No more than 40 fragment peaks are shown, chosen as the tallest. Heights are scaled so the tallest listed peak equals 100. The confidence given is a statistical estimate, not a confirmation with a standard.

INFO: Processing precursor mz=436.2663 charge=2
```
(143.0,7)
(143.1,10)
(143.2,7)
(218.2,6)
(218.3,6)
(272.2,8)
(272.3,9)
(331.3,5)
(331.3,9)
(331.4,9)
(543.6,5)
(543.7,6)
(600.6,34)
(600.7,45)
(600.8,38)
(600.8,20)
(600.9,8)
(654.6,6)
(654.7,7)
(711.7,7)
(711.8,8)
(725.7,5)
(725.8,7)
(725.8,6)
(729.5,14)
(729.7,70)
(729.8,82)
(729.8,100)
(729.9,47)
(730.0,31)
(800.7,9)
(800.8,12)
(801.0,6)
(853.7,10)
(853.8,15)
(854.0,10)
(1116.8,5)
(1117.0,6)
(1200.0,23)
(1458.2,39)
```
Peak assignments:
729.8  y(7)
600.7  y(6)
800.8  y(8)
143.1  b(2)
331.3  y(3)
272.3  b(3)
654.7  b(7)
711.7  y(7)-H2O
725.8  b(8)
218.3  y(2)
543.7  y(5)
Peptide candidates:
- AAEGIVLAK - 90%
Modifications: none; Molecular formula: C39H70N10O12; Calculated monoisotopic mass: 870.5175 Da; Intensity explained: 29%; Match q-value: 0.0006; Protein match: Elongation factor Ts (tsf, P61335); Order taken from the database: I5-V6

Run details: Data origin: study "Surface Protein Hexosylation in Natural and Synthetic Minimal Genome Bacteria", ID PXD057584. Organisms in this study: Mycoplasmoides genitalium G37 and Mycoplasma mycoides subsp. capri str. GM12. The study tests whether the surface protein hexosylation system, which uses hexoses cleaved from exogenous oligosaccharides, is conserved in minimal-genome mycoplasmas, including the synthetic minimal bacterium JCVI-Syn3A. Membrane-enriched proteins were digested and analysed by LC-MS/MS to find hexosylated peptides and sites. The sample: strain: JCVI-Syn3A; material: membrane-enriched cell fraction; genotype: synthetic minimal genome; medium: SP4 medium with 3 mg/mL maltose; time: stationary phase; extract: trypsin/Lys-C digest, C18 cleanup. Proteins were proteolysed with trypsin. Measurements were performed with LTQ Orbitrap Velos Pro as the instrument. Fragment masses are of low resolution, good to about 0.5 m/z.